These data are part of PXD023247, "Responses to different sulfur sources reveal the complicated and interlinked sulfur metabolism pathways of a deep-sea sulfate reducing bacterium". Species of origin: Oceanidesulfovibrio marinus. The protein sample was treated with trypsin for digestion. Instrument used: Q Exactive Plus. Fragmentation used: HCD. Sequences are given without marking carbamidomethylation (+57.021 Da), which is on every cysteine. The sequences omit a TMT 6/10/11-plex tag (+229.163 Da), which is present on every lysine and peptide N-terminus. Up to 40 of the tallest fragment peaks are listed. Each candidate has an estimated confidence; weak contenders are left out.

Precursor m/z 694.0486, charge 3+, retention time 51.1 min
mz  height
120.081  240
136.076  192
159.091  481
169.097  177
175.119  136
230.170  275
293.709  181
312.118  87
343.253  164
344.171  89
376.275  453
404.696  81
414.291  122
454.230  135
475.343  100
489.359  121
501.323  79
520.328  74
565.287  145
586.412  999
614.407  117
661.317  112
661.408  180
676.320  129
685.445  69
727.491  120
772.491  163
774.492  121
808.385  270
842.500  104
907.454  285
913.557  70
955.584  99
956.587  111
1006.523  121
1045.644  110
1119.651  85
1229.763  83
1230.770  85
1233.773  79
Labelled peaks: 586.412 y3 | 159.091 imm(W) | 376.275 y1 | 907.454 b6 | 230.170 intact tag | 808.385 b5 | 120.081 imm(F) | 293.709 y3++ | 772.491 y4 | 489.359 y2 | 1006.523 b7 | 661.317 b4
Possible identities:
1) GVDCFVVSSQWPLK [99%]
Mods: only the fixed ones | Precursor neutral mass: 2079.124 Da
Likely interfering peptide: LASLLGEVK, charge 2, m/z 694.45; its peaks: 414.291 b2 | 475.343 y2 | 501.323 b3 | 614.407 b4 | 661.408 y4 | 727.491 b5 | 774.492 y5 | 913.557 b7 | 1045.644 y8